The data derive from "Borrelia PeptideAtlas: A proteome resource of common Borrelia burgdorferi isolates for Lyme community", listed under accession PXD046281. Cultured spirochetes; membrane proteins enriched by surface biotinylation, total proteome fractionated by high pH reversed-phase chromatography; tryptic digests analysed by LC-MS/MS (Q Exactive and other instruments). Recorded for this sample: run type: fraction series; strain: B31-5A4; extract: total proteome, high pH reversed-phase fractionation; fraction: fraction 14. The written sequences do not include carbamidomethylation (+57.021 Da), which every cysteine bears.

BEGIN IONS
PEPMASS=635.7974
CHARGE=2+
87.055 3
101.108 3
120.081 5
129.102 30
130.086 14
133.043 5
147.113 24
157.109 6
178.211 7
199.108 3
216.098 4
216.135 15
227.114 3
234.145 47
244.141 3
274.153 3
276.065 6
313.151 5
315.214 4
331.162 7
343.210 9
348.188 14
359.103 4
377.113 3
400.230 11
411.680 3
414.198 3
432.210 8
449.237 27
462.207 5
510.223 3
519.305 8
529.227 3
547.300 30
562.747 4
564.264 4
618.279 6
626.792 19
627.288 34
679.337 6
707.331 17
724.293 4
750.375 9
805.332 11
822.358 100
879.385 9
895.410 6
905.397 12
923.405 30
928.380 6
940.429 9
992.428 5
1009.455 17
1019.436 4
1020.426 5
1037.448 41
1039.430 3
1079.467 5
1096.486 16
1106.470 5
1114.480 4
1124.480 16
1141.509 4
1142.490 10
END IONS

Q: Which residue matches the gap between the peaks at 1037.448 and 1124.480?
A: The gap amounts to 87.032; the matching residue is serine (S) at residue mass 87.032.

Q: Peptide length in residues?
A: Residue count: 11.

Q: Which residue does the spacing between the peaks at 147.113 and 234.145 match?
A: With a residue mass of 87.032, serine (S) matches the gap of 87.032.

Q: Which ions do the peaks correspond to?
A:
y1 +K 147.113
y2 +S 234.145
y4 +NT 449.237
y7 +SDV 750.375
b7 822.358
b9 +NT 1037.448
b10 +S 1124.480
y1-H2O 129.102
y1-NH3 130.086
y2-H2O 216.135
b7-NH3 805.332
b9-H2O 1019.436
b9-NH3 1020.426
b10-H2O 1106.470
a9 1009.455
a10 1096.486
precursor-H2O 2+ 626.792
precursor-NH3 2+ 627.288
internal NT 216.098
imm. N 87.055
imm. K 101.108

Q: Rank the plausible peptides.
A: (ac)-N(deam)YSLSDVNTSK
Chance of being right: 0.85

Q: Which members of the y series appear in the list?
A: y1, y2, y4 and y7.

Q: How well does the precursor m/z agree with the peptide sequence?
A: Taking 635.7935 as the calculated m/z, the error equals +6.1 ppm.

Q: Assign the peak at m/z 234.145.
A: At m/z 234.145 the ion is y2, which denotes the last 2 residues (SK), charge 1+.

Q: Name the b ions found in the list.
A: b7, b9 and b10.